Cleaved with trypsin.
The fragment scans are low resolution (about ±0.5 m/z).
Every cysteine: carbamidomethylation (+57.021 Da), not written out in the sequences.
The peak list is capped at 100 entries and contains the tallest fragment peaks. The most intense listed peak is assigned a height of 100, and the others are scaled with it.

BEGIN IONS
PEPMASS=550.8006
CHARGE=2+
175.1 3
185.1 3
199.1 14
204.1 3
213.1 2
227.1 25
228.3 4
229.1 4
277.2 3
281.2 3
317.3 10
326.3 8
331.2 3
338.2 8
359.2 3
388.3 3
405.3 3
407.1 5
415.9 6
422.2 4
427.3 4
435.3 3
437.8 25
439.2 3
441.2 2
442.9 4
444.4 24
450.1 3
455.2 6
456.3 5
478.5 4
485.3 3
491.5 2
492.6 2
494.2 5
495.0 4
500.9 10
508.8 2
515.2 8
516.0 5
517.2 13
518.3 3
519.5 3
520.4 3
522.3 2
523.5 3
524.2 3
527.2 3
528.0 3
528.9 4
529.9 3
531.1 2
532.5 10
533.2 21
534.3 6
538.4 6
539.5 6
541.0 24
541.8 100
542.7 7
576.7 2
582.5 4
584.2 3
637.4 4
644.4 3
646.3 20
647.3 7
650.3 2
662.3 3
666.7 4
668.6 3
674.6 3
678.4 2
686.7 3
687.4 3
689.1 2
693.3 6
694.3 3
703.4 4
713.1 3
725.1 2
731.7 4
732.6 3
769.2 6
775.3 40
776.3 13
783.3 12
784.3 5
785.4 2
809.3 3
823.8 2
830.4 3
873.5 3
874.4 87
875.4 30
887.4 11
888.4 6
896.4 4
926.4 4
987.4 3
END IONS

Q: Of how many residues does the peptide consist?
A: Peptide length = 9 residues.

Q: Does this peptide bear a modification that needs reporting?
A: Modifications to report: none.

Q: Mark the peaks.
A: y1 = 175.1, y4 = 517.2, y5 = 646.3, y6 = 775.3, y7 = 874.4, y7^2+ = 437.8, y8 = 987.4, b2 = 227.1, b3 = 326.3, b4 = 455.2, b5 = 584.2, b8 = 926.4, a2 = 199.1, prec-18^2+ = 541.8, y4 isotope = 518.3, y5 isotope = 647.3, y6 isotope = 776.3, y7 isotope = 875.4

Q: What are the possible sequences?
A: ILVEEENVR [confident, 99%]

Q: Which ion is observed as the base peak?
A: What appears at m/z 541.8 is prec-18^2+, namely the whole peptide after loss of water.

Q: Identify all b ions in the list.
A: b2, b3, b4, b5 and b8.

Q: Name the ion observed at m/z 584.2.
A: The m/z 584.2 peak is b5, meaning the first 5 residues (ILVEE), charge 1+.